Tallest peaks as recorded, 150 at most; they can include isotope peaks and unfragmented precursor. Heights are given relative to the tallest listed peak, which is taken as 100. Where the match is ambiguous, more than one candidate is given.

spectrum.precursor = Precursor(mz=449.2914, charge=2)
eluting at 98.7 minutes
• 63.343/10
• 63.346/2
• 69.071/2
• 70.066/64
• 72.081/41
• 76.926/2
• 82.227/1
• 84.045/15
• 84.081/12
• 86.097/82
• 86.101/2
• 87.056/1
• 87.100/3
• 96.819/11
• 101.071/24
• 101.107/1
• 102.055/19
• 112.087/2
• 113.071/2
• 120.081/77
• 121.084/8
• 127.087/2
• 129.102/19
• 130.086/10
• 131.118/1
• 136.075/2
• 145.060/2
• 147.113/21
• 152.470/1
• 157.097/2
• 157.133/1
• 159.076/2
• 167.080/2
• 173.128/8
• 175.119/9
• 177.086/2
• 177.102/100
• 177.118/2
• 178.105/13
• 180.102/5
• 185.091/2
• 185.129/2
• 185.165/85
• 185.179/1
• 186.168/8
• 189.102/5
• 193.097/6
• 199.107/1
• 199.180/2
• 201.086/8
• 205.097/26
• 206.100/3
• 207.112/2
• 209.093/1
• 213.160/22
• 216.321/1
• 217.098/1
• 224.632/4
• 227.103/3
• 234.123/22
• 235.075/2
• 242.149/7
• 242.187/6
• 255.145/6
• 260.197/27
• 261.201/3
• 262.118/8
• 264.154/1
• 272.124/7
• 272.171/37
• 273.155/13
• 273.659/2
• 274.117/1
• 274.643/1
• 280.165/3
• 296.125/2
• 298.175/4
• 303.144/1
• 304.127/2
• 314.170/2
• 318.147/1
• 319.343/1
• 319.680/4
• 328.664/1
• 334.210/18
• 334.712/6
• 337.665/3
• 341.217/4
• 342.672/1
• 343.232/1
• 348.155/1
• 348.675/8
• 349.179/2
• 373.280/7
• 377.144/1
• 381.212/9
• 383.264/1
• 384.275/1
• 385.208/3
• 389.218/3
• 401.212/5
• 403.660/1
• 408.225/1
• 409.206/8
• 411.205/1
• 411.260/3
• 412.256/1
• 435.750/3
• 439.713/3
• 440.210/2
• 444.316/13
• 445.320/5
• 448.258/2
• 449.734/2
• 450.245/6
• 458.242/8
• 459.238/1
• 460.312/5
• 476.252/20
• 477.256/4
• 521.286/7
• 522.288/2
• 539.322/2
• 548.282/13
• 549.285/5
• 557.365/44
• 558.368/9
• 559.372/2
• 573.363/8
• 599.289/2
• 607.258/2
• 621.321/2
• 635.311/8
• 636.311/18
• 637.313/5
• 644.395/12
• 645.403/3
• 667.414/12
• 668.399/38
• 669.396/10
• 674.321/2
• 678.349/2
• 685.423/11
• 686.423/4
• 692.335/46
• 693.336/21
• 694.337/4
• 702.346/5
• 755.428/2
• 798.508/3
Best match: VIQPSLLK (firm)
Elemental formula: C42H76N10O11; Error: -1.4 ppm; Bonds covered: 7 of 7; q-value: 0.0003; Order not shown by the fragments: none
Peak annotations: y1 147.113, y2 260.197, y3 373.280, y4 460.312, y5 557.365, y6 685.423, y7 798.508, b2 213.160, b3 341.217, y1-18 129.102, y1-17 130.086, y2-18 242.187, y6-18 667.414, y6-17 668.399, y6-18^2 334.210, a2 185.165, internal PS-28 157.097, internal PS-18 167.080, internal PS 185.091, internal IQ 242.149, internal PSL-18 280.165, internal PSL 298.175, internal PSLL 411.260, Imm-P 70.066, Imm-V 72.081, Imm-Q-17 84.045, Imm-K-17 84.081, Imm-L/I 86.097, Imm-Q 101.071, Imm-K 101.107, Imm-L/I isotope 87.100, a2 isotope 186.168, y2 isotope 261.201, y6-18^2 isotope 334.712, y5 isotope 558.368, y5 2nd isotope 559.372, y6-17 isotope 669.396, y6 isotope 686.423

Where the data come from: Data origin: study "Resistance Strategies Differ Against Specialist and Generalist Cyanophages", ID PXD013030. Sample conditions: organism: Synechococcus; treatment: cyanophage infection. Protease: trypsin. How were the spectra acquired? On Q Exactive, using HCD.